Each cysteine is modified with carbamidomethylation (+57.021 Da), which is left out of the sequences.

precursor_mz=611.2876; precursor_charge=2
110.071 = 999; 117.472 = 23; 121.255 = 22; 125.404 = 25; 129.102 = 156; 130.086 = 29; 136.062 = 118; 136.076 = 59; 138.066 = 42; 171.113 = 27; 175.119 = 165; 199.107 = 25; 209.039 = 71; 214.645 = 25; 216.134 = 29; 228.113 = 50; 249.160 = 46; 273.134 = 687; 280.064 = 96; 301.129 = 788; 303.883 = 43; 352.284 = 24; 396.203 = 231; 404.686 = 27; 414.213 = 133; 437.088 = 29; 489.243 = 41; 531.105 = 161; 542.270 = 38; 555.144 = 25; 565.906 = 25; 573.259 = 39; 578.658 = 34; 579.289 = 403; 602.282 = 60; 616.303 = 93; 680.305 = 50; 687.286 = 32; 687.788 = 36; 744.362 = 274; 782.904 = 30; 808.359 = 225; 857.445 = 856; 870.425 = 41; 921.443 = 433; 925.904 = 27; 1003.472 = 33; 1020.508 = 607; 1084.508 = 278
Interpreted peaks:
| m/z | ion |
|---|---|
| 175.119 | y1 +R |
| 680.305 | y5 |
| 808.359 | y6 +Q |
| 404.686 | y6^2 |
| 921.443 | y7 +I |
| 1084.508 | y8 +Y |
| 301.129 | b2 +HY |
| 414.213 | b3 +I |
| 542.270 | b4 +Q |
| 616.303 | y5-CH4SO |
| 744.362 | y6-CH4SO |
| 857.445 | y7-CH4SO |
| 1020.508 | y8-CH4SO |
| 396.203 | b3-H2O |
| 273.134 | a2 |
| 579.289 | prec-CH4SO^2 |
| 602.282 | prec-H2O^2 |
| 110.071 | imm(H) |
| 136.076 | imm(Y) |
Best hit: HYIQTM[+15.9949]QER [very strong]
PTMs: oxidation on M6
Elemental formula: C51H80N16O17S
Calculated mass: 1220.5608 Da
Error: -0.1 ppm
Cleavages seen: 5 of 8
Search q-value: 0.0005
Protein match: Rho guanine nucleotide exchange factor 12 (ARHGEF12, Q9NZN5)
Species: Homo sapiens
Observed mass: 1220.561 Da

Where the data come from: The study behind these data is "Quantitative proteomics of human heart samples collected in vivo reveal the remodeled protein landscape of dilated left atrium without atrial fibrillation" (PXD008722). Species of origin: Homo sapiens. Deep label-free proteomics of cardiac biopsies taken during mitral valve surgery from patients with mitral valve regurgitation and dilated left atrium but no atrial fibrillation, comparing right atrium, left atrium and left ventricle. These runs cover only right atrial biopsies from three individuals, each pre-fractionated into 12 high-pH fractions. Conditions of this sample: material: right atrium biopsy; clinical group: mitral valve regurgitation; fraction: 6. Proteins were subjected to digestion with trypsin. Setup: Q Exactive, HCD.